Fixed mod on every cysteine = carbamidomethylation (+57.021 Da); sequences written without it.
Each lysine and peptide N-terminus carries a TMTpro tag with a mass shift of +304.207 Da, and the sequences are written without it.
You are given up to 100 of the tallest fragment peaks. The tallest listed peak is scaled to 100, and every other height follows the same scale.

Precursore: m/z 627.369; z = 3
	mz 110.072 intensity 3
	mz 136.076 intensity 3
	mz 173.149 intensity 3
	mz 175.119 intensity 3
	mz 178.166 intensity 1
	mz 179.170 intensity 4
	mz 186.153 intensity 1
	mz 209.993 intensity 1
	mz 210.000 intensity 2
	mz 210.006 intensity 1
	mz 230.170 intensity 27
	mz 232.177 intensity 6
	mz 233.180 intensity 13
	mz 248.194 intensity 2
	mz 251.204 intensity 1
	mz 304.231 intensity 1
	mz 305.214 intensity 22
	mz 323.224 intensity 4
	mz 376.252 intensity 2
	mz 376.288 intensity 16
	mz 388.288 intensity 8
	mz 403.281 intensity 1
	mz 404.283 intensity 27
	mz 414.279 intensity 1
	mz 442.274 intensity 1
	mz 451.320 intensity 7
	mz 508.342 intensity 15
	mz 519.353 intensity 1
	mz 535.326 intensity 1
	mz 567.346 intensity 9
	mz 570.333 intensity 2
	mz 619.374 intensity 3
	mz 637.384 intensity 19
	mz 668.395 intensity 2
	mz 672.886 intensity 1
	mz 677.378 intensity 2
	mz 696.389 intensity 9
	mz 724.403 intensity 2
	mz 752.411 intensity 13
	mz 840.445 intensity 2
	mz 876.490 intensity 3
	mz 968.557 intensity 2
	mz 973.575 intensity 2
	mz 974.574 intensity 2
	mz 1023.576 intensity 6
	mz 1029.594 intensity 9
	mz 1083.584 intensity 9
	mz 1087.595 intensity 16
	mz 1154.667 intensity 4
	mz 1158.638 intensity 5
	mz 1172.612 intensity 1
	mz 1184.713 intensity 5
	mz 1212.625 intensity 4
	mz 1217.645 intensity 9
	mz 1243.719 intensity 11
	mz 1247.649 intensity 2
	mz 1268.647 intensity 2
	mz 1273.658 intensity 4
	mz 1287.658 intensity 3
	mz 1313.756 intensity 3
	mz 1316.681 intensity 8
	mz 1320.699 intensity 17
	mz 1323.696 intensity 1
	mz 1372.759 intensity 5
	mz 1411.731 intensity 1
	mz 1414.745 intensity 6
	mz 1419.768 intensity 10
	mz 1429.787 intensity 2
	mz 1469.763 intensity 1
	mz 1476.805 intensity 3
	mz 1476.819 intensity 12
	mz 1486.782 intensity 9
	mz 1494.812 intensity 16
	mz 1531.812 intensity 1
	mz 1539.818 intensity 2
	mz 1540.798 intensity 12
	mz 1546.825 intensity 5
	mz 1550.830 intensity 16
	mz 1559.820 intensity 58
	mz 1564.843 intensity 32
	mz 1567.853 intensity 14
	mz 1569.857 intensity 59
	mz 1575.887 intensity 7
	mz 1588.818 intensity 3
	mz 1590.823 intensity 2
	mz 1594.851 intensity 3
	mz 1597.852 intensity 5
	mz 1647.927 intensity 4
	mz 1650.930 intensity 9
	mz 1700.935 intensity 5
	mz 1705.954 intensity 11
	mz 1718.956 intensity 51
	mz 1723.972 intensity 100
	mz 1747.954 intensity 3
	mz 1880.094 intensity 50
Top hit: VYEKDEGK
ID confidence: almost certain
Other contenders: none
Modifications: only the fixed ones
Molecular formula: C66[13C]21H141N13[15N]6O25
Monoisotopic mass: 1879.0873 Da
Precursor neutral mass: 1879.085 Da
Order taken from the database: none
Labelled peaks: 1880.094 precursor; 404.283 b1; 305.214 tag ion; 637.384 y3; 376.288 a1; 508.342 y2; 752.411 y4; 1476.819 y7; 1243.719 b5; 567.346 b2; 696.389 b3; 451.320 y1; 1184.713 y5; 1372.759 b6; 619.374 y3-H2O; 1313.756 y6; 136.076 imm Y; 1429.787 b7; 668.395 a3

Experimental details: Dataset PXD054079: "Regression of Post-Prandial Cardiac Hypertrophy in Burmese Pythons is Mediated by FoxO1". Organism: Python bivittatus. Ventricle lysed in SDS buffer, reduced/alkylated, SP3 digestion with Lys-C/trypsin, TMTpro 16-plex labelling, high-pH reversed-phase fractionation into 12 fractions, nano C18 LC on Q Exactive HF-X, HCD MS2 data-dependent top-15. Conditions of this sample: material: heart ventricle tissue; mixed: pooled feeding timepoints (TMT multiplex). The digesting enzyme was trypsin. The experiment used Q Exactive HF-X as its mass spectrometer. Note that fragments of known charge are reported as if singly charged.